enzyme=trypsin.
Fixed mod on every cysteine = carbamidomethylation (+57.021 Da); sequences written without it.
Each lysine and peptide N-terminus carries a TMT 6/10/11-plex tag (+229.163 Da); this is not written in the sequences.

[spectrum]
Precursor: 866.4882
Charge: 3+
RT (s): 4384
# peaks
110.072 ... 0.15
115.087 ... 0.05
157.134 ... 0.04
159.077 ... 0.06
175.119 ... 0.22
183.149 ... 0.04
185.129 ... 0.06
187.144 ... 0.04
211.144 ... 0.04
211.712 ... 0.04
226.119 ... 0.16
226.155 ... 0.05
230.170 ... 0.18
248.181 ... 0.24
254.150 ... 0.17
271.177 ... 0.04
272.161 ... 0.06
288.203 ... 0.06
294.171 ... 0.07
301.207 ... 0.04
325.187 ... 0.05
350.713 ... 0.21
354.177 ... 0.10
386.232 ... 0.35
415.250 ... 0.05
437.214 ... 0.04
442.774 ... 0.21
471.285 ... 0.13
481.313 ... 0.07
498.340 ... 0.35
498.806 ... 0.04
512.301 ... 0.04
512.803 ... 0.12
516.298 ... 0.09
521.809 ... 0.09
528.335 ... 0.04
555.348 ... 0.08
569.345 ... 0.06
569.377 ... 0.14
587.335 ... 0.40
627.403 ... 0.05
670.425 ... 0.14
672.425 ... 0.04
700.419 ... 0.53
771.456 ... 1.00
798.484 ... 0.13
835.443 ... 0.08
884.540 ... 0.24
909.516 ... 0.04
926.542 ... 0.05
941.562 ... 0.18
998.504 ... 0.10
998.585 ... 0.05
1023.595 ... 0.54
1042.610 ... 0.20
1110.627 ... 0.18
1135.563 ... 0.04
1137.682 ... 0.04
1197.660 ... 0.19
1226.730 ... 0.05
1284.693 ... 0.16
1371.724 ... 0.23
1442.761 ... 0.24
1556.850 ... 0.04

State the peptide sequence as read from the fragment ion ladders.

Since the precursor at m/z 866.4882 has charge 3+, its neutral mass is 2596.443 Da.

y series, read from the C-terminus, beginning at water plus a proton (19.018):
y1 175.119: +156.101 = R
y2 288.203: +113.084 = L/I
y4 498.340: +210.137 = a gap, perhaps L/I + P
y5 569.377: +71.037 = A
y6 670.425: +101.048 = T
y7 798.484: +128.059 = Q
y8 926.542: +128.058 = Q
y9 1023.595: +97.053 = P
y10 1110.627: +87.032 = S
y11 1197.660: +87.033 = S
y12 1284.693: +87.033 = S
y13 1371.724: +87.031 = S
y14 1442.761: +71.037 = A
Between the last y ion and the whole peptide (MH+): 1154.69 = a gap, not read here

b series (read from the N-terminus; start 1.007, a proton):
b1 301.207: +300.200 = A with the terminal +229.16
b2 415.250: +114.043 = N
b3 516.298: +101.048 = T
b4 587.335: +71.037 = A
b5 700.419: +113.084 = L/I
b6 771.456: +71.037 = A
b7 884.540: +113.084 = L/I
b8 941.562: +57.022 = G
b9 1042.610: +101.048 = T
b11 1226.730: +184.120 = a gap, perhaps A + L/I

The complement of y 1442.761 lies 113.09 from b 1042.610: L/I

What the steps support is ANTALALGTLASSSSPQQTA{210.137}LR; they leave the rest open. L = Leu or Ile.

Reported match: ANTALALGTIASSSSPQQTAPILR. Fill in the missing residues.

The gap of 210.137 is PI, calculated 210.137.
Whole peptide: calculated 2596.439 Da, measured 2596.443.

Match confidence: almost certain, 99%
Annotation: 157.134 internal AL-28, 159.077 internal GT, 175.119 y1, 183.149 internal PI-28, 185.129 internal AL, 211.144 internal PI, 226.119 internal PQ, 230.170 intact tag, 254.150 internal LGT-18, 271.177 y2-17, 272.161 internal LGT, 288.203 y2, 301.207 b1, 354.177 internal PQQ, 415.250 b2, 481.313 y4-17, 498.340 y4, 512.301 y9^2+, 516.298 b3, 569.377 y5, 587.335 b4, 670.425 y6, 672.425 a5, 700.419 b5, 771.456 b6, 798.484 y7, 884.540 b7, 909.516 y8-17, 926.542 y8, 941.562 b8, 1023.595 y9, 1042.610 b9, 1110.627 y10, 1137.682 b10-18, 1197.660 y11, 1226.730 b11, 1284.693 y12, 1371.724 y13, 1442.761 y14, 1556.850 b15-18